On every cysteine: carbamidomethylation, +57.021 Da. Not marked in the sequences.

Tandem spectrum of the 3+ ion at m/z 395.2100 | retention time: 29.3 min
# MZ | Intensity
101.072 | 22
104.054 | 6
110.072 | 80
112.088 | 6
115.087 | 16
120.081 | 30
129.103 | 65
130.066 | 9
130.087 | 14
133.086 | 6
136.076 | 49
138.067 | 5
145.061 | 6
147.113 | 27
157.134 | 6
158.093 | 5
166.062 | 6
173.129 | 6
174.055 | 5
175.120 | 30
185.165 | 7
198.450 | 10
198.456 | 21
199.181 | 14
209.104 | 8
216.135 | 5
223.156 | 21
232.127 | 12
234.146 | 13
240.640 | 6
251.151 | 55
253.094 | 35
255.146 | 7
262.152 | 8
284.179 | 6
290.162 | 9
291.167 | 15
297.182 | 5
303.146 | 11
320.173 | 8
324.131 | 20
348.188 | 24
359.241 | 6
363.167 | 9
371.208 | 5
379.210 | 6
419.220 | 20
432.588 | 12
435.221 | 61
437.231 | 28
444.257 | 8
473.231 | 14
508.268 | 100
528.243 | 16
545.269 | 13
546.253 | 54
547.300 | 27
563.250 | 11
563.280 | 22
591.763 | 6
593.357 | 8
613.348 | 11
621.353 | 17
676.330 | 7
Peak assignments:
147.113 → y1 +K
234.146 → y2 +S
291.167 → y3 +G
348.188 → y4 +G
435.221 → y5 +S
563.280 → y6 +Q
251.151 → b2 +HL
437.231 → b3 +W
508.268 → b4 +A
621.353 → b5 +I
129.103 → y1-H2O
130.087 → y1-NH3
216.135 → y2-H2O
545.269 → y6-H2O
546.253 → y6-NH3
419.220 → b3-H2O
223.156 → a2
593.357 → a5
145.061 → internal-SG
371.208 → internal-LWA
101.072 → Q immonium
110.072 → H immonium
ID: HLWAIQSGGSK - highly likely
PTMs: none
Calculated mass: 1182.6146 Da
Bond coverage: 9 of 10
Species: Homo sapiens
Measured neutral mass: 1182.608 Da
Residues the ladder does not order: H1-L2

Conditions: The sample analysed here came from Homo sapiens. Experimental condition: strain: HEK293; material: cells; fraction: 13. The proteins had been digested by trypsin. Fragmentation type: HCD.